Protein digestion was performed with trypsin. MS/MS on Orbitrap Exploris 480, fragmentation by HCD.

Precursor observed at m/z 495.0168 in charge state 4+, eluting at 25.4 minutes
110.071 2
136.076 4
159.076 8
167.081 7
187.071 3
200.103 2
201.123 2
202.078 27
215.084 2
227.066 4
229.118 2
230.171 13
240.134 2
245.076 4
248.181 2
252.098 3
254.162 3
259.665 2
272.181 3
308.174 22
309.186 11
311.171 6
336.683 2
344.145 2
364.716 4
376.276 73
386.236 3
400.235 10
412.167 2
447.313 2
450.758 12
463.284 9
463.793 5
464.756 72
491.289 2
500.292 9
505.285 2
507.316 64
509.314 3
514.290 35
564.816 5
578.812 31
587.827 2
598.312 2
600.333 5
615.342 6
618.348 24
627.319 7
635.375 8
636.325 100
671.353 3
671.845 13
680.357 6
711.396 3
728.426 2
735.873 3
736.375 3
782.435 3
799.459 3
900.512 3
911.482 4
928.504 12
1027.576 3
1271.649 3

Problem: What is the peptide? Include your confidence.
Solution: (+229.16)-RNDLAEVEDAQMK(+229.16)
How sure: 0.99

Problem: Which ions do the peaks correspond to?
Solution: 159.076 internal DA-CO, 187.071 internal DA, 200.103 internal AQ, 201.123 internal DL-CO, 227.066 internal ED-H2O, 229.118 internal DL, 230.171 cleaved tag, 245.076 internal ED, 254.162 y2++, 308.174 b3++, 344.145 internal VED, 364.716 b4++, 376.276 y1, 400.235 b5++, 464.756 b6++, 505.285 b7-H2O++, 507.316 y2, 514.290 b7++, 578.812 b8++, 598.312 b3-NH3, 615.342 b3, 618.348 y3-NH3, 627.319 b9-H2O++, 635.375 y3, 636.325 b9++, 671.845 b10++, 711.396 b4-NH3, 728.426 b4, 735.873 b11++, 736.375 b11++ isotope, 782.435 b5-NH3, 799.459 b5, 900.512 a6, 911.482 b6-NH3, 928.504 b6, 1027.576 b7, 1271.649 b9

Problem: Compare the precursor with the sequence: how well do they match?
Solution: The m/z calculates to 495.0173, so the error is -1.1 ppm.

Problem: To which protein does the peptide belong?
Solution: GatB/YqeY domain-containing protein (EU348_19545, A0A411DSA0, Chryseobacterium indologenes), residues 73 to 85.

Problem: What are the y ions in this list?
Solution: y1, y2 and y3.

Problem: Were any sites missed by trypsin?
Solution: Yes; the enzyme missed 1, after R1.